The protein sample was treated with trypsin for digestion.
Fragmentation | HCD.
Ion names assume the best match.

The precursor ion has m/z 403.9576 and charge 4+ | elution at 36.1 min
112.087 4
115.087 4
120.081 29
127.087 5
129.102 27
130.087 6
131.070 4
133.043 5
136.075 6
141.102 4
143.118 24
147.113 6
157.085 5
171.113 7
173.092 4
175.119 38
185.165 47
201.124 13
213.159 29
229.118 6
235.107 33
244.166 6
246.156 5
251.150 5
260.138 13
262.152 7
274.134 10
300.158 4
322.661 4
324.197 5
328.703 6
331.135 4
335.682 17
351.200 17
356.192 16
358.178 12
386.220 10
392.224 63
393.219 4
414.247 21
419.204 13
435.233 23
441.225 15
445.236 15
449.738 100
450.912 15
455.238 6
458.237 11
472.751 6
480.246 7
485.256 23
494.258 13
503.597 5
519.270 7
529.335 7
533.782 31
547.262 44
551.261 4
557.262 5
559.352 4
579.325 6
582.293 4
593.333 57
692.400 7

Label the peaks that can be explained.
{"y1": 175.12, "y5++": 335.68, "y6++": 392.22, "y7++": 449.74, "y8++": 485.26, "y9++": 533.78, "y9+++": 356.19, "y11+++": 450.91, "b3": 419.20, "b4": 547.26, "b4++": 274.13, "b5++": 322.66, "b6++": 358.18, "y4-NH3": 582.29, "y7-NH3++": 441.23, "a2": 235.11, "a4": 519.27, "internal DL-CO": 201.12, "internal DL": 229.12, "internal ADL": 300.16, "immonium R-NH3": 112.09, "immonium F": 120.08}

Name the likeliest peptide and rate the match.
DFRQPADLAMHRR (firm)

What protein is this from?
Zinc finger protein 668 (ZNF668, Q96K58), residues 316 to 328.

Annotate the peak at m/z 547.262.
At m/z 547.262 the ion is b4, which denotes the first 4 residues (DFRQ), charge 1+.

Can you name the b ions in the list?
b3, b4, b5 and b6.

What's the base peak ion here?
The peak at m/z 449.738 comes from y7++, that is, the last 7 residues (DLAMHRR), charge 2+.